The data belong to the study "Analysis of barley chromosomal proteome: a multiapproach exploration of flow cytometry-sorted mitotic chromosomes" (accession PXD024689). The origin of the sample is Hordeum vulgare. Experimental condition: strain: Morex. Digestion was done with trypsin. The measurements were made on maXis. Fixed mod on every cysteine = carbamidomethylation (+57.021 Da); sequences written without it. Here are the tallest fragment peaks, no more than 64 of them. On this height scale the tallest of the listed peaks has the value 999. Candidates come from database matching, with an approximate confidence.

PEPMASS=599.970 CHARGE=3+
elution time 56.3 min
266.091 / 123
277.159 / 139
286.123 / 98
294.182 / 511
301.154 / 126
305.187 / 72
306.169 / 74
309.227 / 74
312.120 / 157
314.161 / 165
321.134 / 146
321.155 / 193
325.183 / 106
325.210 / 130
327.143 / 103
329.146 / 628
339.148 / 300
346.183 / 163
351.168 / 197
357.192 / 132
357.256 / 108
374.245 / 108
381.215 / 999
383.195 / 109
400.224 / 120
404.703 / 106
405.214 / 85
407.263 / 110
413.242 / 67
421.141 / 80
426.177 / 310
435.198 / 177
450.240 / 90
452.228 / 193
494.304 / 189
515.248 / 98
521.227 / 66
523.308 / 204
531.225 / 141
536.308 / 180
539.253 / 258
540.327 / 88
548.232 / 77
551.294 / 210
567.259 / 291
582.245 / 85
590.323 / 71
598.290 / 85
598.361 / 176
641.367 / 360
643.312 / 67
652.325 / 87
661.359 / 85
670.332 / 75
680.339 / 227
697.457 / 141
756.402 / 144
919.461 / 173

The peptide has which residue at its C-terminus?
It is phenylalanine (F).

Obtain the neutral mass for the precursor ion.
1796.888 Da, which is the difference m/z − 1.00728 multiplied by 3.

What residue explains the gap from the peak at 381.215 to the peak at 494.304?
The residue mass of leucine or isoleucine (L/I) is 113.084, which matches the gap of 113.089.

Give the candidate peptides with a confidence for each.
AQEVSNHIYDFISKF - 99%

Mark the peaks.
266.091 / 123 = unassigned
277.159 / 139 = y(2)-NH3
286.123 / 98 = unassigned
294.182 / 511 = y(2)
301.154 / 126 = a(3)
305.187 / 72 = unassigned
306.169 / 74 = unassigned
309.227 / 74 = unassigned
312.120 / 157 = b(3)-NH3
314.161 / 165 = unassigned
321.134 / 146 = unassigned
321.155 / 193 = unassigned
325.183 / 106 = unassigned
325.210 / 130 = unassigned
327.143 / 103 = unassigned
329.146 / 628 = b(3)
339.148 / 300 = unassigned
346.183 / 163 = unassigned
351.168 / 197 = unassigned
357.192 / 132 = unassigned
357.256 / 108 = unassigned
374.245 / 108 = unassigned
381.215 / 999 = y(3)
383.195 / 109 = unassigned
400.224 / 120 = unassigned
404.703 / 106 = unassigned
405.214 / 85 = unassigned
407.263 / 110 = unassigned
413.242 / 67 = unassigned
421.141 / 80 = unassigned
426.177 / 310 = unassigned
435.198 / 177 = unassigned
450.240 / 90 = unassigned
452.228 / 193 = int. SNHI
494.304 / 189 = y(4)
515.248 / 98 = b(5)
521.227 / 66 = unassigned
523.308 / 204 = unassigned
531.225 / 141 = unassigned
536.308 / 180 = unassigned
539.253 / 258 = int. IYDF
540.327 / 88 = unassigned
548.232 / 77 = unassigned
551.294 / 210 = unassigned
567.259 / 291 = unassigned
582.245 / 85 = unassigned
590.323 / 71 = unassigned
598.290 / 85 = unassigned
598.361 / 176 = unassigned
641.367 / 360 = y(5)
643.312 / 67 = unassigned
652.325 / 87 = unassigned
661.359 / 85 = unassigned
670.332 / 75 = unassigned
680.339 / 227 = unassigned
697.457 / 141 = unassigned
756.402 / 144 = y(6)
919.461 / 173 = y(7)